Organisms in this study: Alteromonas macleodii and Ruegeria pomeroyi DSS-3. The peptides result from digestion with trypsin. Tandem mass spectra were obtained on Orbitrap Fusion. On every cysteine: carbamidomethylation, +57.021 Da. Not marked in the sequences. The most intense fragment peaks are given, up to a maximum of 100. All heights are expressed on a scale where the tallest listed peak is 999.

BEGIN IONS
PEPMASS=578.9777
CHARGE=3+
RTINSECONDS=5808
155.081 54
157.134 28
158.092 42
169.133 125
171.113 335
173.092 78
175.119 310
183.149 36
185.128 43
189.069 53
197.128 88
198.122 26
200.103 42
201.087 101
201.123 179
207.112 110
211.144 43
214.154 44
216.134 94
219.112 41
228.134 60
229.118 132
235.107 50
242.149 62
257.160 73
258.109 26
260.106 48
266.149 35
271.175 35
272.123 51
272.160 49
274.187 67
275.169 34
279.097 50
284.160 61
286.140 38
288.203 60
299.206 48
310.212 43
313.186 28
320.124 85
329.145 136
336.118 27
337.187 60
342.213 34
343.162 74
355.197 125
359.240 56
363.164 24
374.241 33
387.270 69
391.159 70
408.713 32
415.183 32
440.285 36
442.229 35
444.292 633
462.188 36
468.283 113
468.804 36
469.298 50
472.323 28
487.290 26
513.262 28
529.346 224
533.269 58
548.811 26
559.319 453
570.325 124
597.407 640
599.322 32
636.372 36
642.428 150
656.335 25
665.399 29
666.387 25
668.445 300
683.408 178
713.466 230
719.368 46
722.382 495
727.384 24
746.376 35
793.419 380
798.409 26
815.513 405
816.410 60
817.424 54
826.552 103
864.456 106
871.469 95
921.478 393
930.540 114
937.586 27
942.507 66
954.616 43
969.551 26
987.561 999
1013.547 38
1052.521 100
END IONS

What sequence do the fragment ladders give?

The precursor is at m/z 578.9777, its charge is 3+, and its neutral mass is 1733.911 Da.

y series, C-terminal residue first, counted from water plus a proton (19.018):
y1 175.119: +156.101 = R
y2 274.187: +99.068 = V
y3 387.270: +113.083 = L/I
y4 444.292: +57.022 = G
y5 559.319: +115.027 = D
y6 722.382: +163.063 = Y
y7 793.419: +71.037 = A
y8 864.456: +71.037 = A
y9 921.478: +57.022 = G
y10 1052.521: +131.043 = M
Taking the last y ion from MH+ leaves 682.40 = a gap (residues unknown)

b ladder as read from the N-terminus, with a proton (1.007) as the base:
b2 216.134: +215.127 = a gap that fits K + S (order open)
b3 313.186: +97.052 = P
b ion 570.325: +257.139 = a gap that fits E + K, or R + T (order open)
b ion 683.408: +113.083 = L/I
b ion 871.469: +188.061 = a gap that fits G + M, or S + T (order open)
b ion 942.507: +71.038 = A
b ion 1013.547: +71.040 = A

So far the sequence reads <gap 215.127>P<gap 257.139>LMGAAYDGLVR, with masses in place of the unread parts. L stands for leucine or isoleucine, which have the same mass.

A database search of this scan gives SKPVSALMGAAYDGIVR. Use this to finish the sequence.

215.127 Da is SK, whose residues add up to 215.127.
257.139 Da is VSA, whose residues add up to 257.138.
Its calculated mass is 1733.913 Da, and the precursor gives 1733.911.

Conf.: near certain, 99%
Peak labels: {"175.119": "y1", "274.187": "y2", "387.270": "y3", "444.292": "y4", "559.319": "y5", "722.382": "y6", "793.419": "y7", "864.456": "y8", "921.478": "y9", "1052.521": "y10", "216.134": "b2", "313.186": "b3", "570.325": "b6", "683.408": "b7", "871.469": "b9", "942.507": "b10", "1013.547": "b11", "158.092": "y1-NH3", "257.160": "y2-NH3", "198.122": "b2-H2O", "665.399": "b7-H2O", "666.387": "b7-NH3", "200.103": "internal GAA", "260.106": "internal MGA", "266.149": "internal PVS-H2O", "272.160": "internal SAL", "284.160": "internal PVS", "286.140": "internal DGI", "336.118": "internal YDG", "355.197": "internal PVSA", "363.164": "internal GAAY", "468.283": "internal PVSAL", "599.322": "internal PVSALM"}
Probably co-isolated: AEQLALGIALR [z=2] - b2 201.087, y2 288.203, b3 329.145, y3 359.240, b4 442.229, y4 472.323, y5 529.346, y6 642.428, y7 713.466, y8 826.552